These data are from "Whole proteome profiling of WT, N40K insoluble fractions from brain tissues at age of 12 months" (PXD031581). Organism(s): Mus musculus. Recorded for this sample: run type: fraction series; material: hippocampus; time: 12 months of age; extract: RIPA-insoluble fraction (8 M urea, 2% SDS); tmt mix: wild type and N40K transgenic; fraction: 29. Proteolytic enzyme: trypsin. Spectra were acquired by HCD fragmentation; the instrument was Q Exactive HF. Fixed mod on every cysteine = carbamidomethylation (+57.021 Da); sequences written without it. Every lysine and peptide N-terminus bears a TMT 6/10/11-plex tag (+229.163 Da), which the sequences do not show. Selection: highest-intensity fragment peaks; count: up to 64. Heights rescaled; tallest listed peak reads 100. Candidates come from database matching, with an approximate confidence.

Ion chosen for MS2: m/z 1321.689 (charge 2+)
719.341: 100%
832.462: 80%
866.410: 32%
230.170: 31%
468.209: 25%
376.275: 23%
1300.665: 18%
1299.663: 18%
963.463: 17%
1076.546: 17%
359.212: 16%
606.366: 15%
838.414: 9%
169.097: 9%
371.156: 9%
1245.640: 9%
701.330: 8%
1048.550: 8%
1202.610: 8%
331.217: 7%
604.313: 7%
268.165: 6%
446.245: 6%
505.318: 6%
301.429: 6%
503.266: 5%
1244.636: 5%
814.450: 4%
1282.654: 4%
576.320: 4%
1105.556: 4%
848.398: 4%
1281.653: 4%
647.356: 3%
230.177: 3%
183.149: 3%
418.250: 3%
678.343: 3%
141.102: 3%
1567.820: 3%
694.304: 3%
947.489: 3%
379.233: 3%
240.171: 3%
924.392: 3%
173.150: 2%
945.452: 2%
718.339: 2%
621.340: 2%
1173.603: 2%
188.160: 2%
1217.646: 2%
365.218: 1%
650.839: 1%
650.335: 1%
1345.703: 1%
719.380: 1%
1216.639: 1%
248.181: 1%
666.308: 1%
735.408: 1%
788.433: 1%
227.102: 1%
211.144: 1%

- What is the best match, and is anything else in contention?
  ESGTDFPIPAVPPGTDPETEK, very high

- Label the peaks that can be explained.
  internal PA-CO (141.102); internal PA (169.097); internal PI-CO (183.149); internal PI (211.144); internal PE (227.102); intact tag (230.170); internal PAV (268.165); a1 (331.217); b1 (359.212); internal PAVP (365.218); internal PGTD (371.156); y1 (376.275); internal PIPA (379.233); a2 (418.250); b2 (446.245); internal PPGTD (468.209); b3 (503.266); y2 (505.318); a4 (576.320); b4 (604.313); y3 (606.366); y10^2+ (650.335); y10^2+ isotope (650.839); b5-H2O (701.330); b5 (719.341); y4 (735.408); y5-H2O (814.450); y5 (832.462); a6 (838.414); b6-H2O (848.398); b6 (866.410); b7-H2O (945.452); y6 (947.489); b7 (963.463); a8 (1048.550); b8 (1076.546); y8 (1105.556); b9 (1173.603); y9 (1202.610); a10 (1216.639); a10 isotope (1217.646); b10 (1244.636); y10-H2O (1281.653); y10-H2O isotope (1282.654); y10 (1299.663); y10 isotope (1300.665)

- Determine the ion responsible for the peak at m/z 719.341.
  m/z 719.341 is due to b5, that is, the first 5 residues (ESGTD), charge 1+.

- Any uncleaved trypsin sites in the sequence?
  Count: 0.